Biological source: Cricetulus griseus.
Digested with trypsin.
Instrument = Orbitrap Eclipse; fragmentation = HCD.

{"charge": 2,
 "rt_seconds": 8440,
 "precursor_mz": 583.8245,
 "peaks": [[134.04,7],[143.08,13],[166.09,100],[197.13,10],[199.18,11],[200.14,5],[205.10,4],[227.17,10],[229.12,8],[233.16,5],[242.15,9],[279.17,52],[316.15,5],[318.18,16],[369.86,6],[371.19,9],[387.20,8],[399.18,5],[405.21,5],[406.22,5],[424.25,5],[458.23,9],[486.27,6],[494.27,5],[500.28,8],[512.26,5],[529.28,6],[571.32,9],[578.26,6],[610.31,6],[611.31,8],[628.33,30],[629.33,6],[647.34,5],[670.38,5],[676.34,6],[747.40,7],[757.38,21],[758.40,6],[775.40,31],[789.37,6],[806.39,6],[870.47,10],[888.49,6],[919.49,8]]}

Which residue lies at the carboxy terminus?
Phenylalanine (F)

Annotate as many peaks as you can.
143.08 b2; 166.09 y1; 199.18 internal IL-CO; 205.10 internal GF; 227.17 internal IL; 229.12 internal VE; 242.15 b3; 279.17 y2; 316.15 internal VES; 318.18 internal LGF; 371.19 b4; 405.21 internal SLGF; 571.32 b6; 628.33 b7; 747.40 a8; 757.38 b8-H2O; 775.40 b8; 870.47 b9-H2O; 888.49 b9

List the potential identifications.
AAVESLGFILF
Reliability: 99%

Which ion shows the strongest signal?
The peak at m/z 166.09 is y1: the last residue (F), charge 1+.

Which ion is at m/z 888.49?
m/z 888.49 corresponds to b9, i.e. the first 9 residues (AAVESLGFI), charge 1+.

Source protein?
26S proteasome non-ATPase regulatory subunit 1 (LOC100760261, A0A8C2MWM2), residues 617 to 627.